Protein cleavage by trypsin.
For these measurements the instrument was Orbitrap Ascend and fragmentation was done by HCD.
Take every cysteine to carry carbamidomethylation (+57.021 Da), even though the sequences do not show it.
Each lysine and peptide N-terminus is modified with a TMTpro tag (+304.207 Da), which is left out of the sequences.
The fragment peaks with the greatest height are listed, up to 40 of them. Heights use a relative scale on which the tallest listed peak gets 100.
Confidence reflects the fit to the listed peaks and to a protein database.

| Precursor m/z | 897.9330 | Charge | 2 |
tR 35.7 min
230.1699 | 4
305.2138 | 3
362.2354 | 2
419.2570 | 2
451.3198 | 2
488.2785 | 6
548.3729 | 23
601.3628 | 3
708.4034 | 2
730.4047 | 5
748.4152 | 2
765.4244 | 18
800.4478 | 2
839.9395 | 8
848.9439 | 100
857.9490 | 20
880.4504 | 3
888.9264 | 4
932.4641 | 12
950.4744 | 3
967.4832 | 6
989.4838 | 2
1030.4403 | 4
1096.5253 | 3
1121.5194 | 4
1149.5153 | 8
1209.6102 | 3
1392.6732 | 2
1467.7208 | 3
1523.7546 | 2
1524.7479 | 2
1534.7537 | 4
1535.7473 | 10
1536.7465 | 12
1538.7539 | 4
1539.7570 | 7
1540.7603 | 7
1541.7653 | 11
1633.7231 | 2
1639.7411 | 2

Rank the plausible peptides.
GGS[+79.9663]LESDGCPK (99%)

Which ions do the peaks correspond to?
y1 at 451.32 | y2 at 548.37 | y3 at 708.40 | y4 at 765.42 | y5 at 880.45 | y6 at 967.48 | y7 at 1096.53 | y8 at 1209.61 | b1 at 362.24 | b2 at 419.26 | b7 at 1030.44 | b3-H3PO4 at 488.28 | b4-H3PO4 at 601.36 | b5-H3PO4 at 730.40 | b7-H3PO4 at 932.46 | b8-H3PO4 at 989.48 | b9-H3PO4 at 1149.52 | precursor-H3PO4++ at 848.94 | precursor-H2O++ at 888.93 | whole tag at 305.21

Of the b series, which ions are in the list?
b1, b2 and b7.

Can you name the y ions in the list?
y1, y2, y3, y4, y5, y6, y7 and y8.